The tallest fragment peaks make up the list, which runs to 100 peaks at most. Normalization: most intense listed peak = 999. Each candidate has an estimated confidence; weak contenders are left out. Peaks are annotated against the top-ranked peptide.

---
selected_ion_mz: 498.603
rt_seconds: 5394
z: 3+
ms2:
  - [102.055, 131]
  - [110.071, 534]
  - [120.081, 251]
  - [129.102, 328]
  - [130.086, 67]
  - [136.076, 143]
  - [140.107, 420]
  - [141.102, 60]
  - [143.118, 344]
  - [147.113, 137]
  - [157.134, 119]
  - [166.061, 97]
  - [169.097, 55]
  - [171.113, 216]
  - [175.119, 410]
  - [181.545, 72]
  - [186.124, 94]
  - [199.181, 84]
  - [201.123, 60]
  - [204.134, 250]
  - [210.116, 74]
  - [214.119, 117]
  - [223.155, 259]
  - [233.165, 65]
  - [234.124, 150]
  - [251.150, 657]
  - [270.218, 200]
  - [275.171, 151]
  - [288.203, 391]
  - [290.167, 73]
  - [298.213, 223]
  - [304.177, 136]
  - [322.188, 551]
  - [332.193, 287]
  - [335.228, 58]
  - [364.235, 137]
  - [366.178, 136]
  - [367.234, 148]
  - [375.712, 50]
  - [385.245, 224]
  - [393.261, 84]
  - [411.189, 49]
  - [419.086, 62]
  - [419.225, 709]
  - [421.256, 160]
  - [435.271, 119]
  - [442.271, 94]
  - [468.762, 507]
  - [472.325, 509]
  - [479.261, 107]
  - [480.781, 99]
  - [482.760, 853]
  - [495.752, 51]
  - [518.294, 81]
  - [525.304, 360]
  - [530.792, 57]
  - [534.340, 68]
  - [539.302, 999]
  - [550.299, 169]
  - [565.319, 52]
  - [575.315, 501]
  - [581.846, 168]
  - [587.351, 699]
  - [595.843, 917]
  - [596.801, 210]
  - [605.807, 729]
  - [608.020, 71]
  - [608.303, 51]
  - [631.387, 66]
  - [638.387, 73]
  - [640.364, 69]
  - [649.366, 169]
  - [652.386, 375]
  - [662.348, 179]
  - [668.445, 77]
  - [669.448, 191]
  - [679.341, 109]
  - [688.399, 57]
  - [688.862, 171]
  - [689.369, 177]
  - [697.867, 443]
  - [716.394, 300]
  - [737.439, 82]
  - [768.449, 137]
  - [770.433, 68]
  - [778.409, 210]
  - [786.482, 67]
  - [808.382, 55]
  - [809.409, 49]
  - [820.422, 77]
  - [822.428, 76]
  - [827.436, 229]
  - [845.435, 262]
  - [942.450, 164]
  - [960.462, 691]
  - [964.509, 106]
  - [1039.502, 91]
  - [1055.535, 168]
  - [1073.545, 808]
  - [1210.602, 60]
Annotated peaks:
ion	m/z
immonium E	102.055
immonium H	110.071
a2	143.118
b2	171.113
y1	175.119
y2	288.203
ALH internal	322.188
LHL internal	364.235
HLD internal	366.178
a4	393.261
b4	421.256
ALHL internal	435.271
y3	472.325
LHLD internal	479.261
b5	534.340
y4	587.351
y9-H2O 2+	596.801
y9 2+	605.807
b6	649.366
y10 2+	662.348
y11-H2O 2+	688.862
y11-H2O 2+ isotope	689.369
y11 2+	697.867
y5	716.394
b7	778.409
y6	845.435
y7-H2O	942.450
y7	960.462
y8-H2O	1055.535
y8	1073.545
y9	1210.602
Interpretation: VALHLDEEDK(prop)LR (highly likely)
Modifications: propionylation on K10 | Molecular formula: C65H108N18O22 | Explained intensity: 42% | Cleavages seen: 11 of 11 | Protein: Kynureninase (KYNU, Q16719) | Position in protein: 29-40 | Observed mass: 1492.787 Da

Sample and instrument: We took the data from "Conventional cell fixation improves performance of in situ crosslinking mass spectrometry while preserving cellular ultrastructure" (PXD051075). The study's record names Escherichia coli and Homo sapiens. Live, formaldehyde-fixed or fixed+permeabilized A549 cells labeled with 1 mM NHS ester for 30 min, Tris-quenched, formaldehyde reversed by boiling, SP3 cleanup, trypsin digest, C18 ZipTip; nanoLC C18 50 cm, Orbitrap Eclipse DDA stepped HCD. Experimental condition: strain: A549; material: cells; treatment: no fixation; dose: 1 mM labeling reagent; time: 30 min labeling; medium: Ham's F-12K with 10% FBS. Protein cleavage by trypsin. MS instrument: Orbitrap Eclipse | fragmentation: HCD.